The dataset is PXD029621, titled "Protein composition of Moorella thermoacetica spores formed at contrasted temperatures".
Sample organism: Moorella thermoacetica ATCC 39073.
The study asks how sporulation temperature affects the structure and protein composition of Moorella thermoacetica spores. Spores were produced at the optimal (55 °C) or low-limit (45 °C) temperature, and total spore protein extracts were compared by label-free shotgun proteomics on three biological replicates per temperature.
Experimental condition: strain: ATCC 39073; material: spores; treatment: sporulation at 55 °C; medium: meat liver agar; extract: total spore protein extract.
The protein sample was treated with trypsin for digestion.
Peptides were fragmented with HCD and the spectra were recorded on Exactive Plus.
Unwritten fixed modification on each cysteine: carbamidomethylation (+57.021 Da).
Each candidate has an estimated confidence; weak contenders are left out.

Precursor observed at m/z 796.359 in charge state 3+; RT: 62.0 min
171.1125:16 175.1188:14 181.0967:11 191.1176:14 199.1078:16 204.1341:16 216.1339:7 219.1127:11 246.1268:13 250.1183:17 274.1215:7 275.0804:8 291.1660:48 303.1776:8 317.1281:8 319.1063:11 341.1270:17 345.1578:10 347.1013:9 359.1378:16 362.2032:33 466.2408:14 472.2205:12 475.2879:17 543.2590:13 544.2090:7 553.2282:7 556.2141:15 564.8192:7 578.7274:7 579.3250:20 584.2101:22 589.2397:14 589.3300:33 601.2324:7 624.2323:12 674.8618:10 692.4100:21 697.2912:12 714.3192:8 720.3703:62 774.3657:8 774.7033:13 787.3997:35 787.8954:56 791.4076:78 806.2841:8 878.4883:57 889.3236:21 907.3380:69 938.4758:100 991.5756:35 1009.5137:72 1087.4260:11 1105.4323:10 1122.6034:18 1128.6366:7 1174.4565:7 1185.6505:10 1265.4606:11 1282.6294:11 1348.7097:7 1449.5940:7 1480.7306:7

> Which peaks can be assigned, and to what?
y2	204.1341
y3	291.1660
y4	362.2032
y5	475.2879
y6	589.3300
y7	720.3703
y8	791.4076
y9	938.4758
y10	1009.5137
y11	1122.6034
y12	1282.6294
y14	1480.7306
b5	589.2397
b7	806.2841
b8	907.3380
b10	1105.4323
b10 2+	553.2282
b11	1265.4606
b13	1449.5940
b8-H2O	889.3236
b10-H2O	1087.4260
b11-H2O 2+	624.2323
TP-CO internal	171.1125
TP-H2O internal	181.0967
AF-CO internal	191.1176
TP internal	199.1078
AF internal	219.1127
CL-CO internal	246.1268
CL internal	274.1215
NC internal	275.0804
AMN internal	317.1281
CGT internal	319.1063
PTC-H2O internal	341.1270
CLA internal	345.1578
CGE internal	347.1013
PTC internal	359.1378
PTCL internal	472.2205
PTCLA internal	543.2590

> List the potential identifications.
KNCGECGTPTCLAFAMNLASGK
Match confidence: very strong
Competing matches: none

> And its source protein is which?
Corrinoid/iron-sulfur protein large subunit (acsC, Q07340), residues 15 to 36 (not unique: other genes encoding it, 1).

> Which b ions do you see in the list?
b5, b7, b8, b10, b11 and b13.

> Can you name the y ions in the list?
y2, y3, y4, y5, y6, y7, y8, y9, y10, y11, y12 and y14.